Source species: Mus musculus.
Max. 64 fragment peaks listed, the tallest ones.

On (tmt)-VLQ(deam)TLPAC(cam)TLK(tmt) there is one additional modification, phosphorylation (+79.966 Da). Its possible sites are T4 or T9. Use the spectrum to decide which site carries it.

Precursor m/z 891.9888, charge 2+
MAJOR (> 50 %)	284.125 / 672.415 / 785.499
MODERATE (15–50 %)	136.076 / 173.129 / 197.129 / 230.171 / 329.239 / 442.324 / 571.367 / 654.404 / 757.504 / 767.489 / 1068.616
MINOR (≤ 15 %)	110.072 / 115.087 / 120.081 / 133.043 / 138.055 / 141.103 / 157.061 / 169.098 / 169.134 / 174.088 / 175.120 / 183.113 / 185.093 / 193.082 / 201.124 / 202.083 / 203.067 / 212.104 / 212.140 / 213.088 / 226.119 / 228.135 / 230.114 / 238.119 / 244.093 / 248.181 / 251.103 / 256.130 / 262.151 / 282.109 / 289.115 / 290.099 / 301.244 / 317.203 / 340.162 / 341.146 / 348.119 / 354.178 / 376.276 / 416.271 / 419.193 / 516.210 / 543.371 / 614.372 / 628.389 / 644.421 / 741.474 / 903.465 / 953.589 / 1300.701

The residue carrying it is T9: (tmt)-VLQ(deam)TLPAC(cam)T(ph)LK(tmt). T9 accounts for b4 at 672.415, b5 at 785.499 and b7 at 953.589, which T4 cannot do.

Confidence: fairly confident
Explained peaks: {"imm C(cam)": 133.043, "internal PA-CO": 141.103, "internal PA": 169.098, "whole tag": 230.171, "a1": 301.244, "b1": 329.239, "y1": 376.276, "b2": 442.324, "a3": 543.371, "b3": 571.367, "a4": 644.421, "b4-H2O": 654.404, "b4": 672.415, "a5": 757.504, "b5-H2O": 767.489, "b5": 785.499, "b7": 953.589}